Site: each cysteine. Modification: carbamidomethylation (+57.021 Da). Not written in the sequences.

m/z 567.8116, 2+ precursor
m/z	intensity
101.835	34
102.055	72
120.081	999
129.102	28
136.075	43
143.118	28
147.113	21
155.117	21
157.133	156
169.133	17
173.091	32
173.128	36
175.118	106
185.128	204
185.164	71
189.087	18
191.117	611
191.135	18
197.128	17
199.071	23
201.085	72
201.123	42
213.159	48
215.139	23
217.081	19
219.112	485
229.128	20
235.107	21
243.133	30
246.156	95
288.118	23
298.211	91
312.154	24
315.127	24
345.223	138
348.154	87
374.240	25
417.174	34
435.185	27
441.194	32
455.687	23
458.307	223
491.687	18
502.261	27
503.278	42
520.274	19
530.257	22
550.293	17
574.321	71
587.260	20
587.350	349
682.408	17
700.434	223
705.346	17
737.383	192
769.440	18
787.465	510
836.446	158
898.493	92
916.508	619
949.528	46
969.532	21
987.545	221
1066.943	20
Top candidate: FAESLEIVAR (confident)
Calculated mass: 1133.6081 Da
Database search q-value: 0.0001
Measured neutral mass: 1133.609 Da
Explained peaks:
102.055 → Imm-E
120.081 → Imm-F
173.091 → int(AE-CO)
173.128 → int(SL-CO)
175.118 → y1+
185.164 → int(IV-CO)
189.087 → int(ES-CO)
191.117 → a2+
199.071 → int(ES-H2O)
201.085 → int(AE)
201.123 → int(SL)
213.159 → int(IV)
215.139 → int(LE-CO)
217.081 → int(ES)
219.112 → b2+
229.128 → y2-NH3+
243.133 → int(LE)
246.156 → y2+
288.118 → int(AES)
345.223 → y3+
348.154 → b3+
417.174 → b4-H2O+
435.185 → b4+
458.307 → y4+
530.257 → b5-H2O+
587.350 → y5+
700.434 → y6+
787.465 → y7+
898.493 → y8-H2O+
916.508 → y8+
969.532 → y9-H2O+
987.545 → y9+

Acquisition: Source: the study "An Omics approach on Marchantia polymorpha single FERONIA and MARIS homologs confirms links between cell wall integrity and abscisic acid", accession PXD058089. Biological source: Marchantia polymorpha. Recorded for this sample: run type: fraction series; material: thallus with rhizoids; pooled conditions: Tak-1, Tak-2, Mpfer-1, Mpmri-1; extract: strong cation exchange fractionation; fraction: SCX fraction 7. Peptides were produced with trypsin as the protease. Run on Q Exactive Plus, fragmented with HCD.